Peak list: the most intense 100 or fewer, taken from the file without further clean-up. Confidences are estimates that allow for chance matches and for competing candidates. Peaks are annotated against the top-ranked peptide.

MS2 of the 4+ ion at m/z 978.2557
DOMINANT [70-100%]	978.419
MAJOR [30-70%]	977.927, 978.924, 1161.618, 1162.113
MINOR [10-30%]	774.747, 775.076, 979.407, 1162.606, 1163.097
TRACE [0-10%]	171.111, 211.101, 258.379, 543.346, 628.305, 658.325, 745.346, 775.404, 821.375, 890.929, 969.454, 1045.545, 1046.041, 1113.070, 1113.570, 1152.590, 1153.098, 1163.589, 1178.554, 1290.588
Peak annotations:
* 543.346 = y5
* 1113.070 = y21^2
* 1161.618 = y22^2
* 774.747 = y22^3
* 171.111 = b2
* 658.325 = b7
* 821.375 = b8
* 1290.588 = b12
* 1152.590 = y22-H2O^2
* 1153.098 = y22-NH3^2
* 775.076 = y22^3 M+1
* 775.404 = y22^3 M+2
* 1113.570 = y21^2 M+1
* 1162.113 = y22^2 M+1
* 1162.606 = y22^2 M+2
Interpretation: AVMEGGLYNQNLQAVPPTGSISYINHSTSSIHPIVSK [60%]
Precursor neutral mass: 3908.994 Da

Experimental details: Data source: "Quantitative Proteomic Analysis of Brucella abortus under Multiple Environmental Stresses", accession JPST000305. Origin (species): Brucella abortus. Recorded for this sample: strain: 104-M; material: cells. Protease used: trypsin. What were the spectra measured on? Q Exactive.